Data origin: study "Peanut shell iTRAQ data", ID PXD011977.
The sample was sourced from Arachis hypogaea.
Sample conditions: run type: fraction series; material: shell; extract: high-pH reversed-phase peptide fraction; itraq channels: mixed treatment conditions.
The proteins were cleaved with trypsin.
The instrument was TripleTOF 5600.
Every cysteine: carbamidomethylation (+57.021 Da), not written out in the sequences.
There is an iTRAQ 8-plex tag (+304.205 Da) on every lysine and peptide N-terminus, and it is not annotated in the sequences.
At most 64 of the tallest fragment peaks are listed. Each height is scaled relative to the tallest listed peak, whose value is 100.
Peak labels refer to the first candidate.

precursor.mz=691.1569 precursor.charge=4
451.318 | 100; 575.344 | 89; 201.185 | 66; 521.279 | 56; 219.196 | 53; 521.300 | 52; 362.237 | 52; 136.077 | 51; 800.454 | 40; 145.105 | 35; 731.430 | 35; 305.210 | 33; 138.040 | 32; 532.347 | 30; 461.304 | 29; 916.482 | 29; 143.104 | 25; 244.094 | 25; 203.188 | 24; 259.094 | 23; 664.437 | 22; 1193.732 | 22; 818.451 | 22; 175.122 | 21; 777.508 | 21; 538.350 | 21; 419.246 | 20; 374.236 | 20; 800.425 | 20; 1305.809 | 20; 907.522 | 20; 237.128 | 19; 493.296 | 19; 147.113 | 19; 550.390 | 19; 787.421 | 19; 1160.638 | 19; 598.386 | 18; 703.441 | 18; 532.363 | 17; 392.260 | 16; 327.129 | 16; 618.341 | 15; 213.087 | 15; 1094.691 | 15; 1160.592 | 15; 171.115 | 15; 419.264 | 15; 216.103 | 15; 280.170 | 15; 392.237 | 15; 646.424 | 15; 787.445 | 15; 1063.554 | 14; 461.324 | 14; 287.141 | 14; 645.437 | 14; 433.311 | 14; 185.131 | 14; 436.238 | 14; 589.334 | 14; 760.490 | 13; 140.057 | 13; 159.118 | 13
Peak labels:
- y1, 451.318
- y2, 550.390
- y3, 664.437
- y4, 777.508
- b1, 392.237
- b2, 521.279
- b3, 618.341
- b4, 731.430
- b5, 818.451
- b8, 1160.592
- y4-17, 760.490
- b5-18, 800.454
- a2, 493.296
- whole tag, 305.210
Sequences that fit: {"SEPISVQDIALQSQALLNVK": 0.99}
Calculated monoisotopic mass: 2760.5847 Da
Precursor error: +5.0 ppm
Cleavages seen: 10 of 19
Neutral mass: 2760.598 Da
Order not fixed by the main ion series: V6-D8, I9-L16